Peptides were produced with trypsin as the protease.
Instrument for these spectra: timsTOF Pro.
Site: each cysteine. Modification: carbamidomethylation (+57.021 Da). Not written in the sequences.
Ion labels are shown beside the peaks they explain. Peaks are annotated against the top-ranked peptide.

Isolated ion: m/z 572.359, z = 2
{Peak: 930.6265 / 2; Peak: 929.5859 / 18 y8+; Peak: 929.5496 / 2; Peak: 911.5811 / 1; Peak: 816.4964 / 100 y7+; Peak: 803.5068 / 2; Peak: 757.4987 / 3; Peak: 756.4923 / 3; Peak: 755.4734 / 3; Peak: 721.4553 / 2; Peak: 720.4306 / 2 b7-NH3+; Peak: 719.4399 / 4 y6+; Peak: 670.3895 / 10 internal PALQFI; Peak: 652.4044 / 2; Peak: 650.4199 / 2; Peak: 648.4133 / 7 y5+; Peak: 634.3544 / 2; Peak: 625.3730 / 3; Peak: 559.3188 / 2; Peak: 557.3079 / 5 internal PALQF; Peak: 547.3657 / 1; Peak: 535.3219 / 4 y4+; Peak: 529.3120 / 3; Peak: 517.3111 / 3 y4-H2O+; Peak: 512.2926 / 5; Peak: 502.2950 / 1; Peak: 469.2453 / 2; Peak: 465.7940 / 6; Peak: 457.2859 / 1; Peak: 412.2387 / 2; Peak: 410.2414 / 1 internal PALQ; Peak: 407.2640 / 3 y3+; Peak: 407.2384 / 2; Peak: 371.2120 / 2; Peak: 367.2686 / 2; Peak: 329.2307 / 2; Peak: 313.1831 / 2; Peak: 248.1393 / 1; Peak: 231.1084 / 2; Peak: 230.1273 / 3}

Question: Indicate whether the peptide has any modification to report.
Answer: Negative.

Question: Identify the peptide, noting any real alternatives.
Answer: {"TILPALQFIK": "99%"}

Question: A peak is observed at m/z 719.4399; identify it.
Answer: The peak at m/z 719.4399 is the ion y6+, which here means the last 6 residues (ALQFIK), charge 1+.

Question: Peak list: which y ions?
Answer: y3, y4, y5, y6, y7 and y8.

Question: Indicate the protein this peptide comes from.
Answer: Phosphate acetyltransferase (SAMN05444388_10446, A0A1M5M4L0), residues 504 to 513.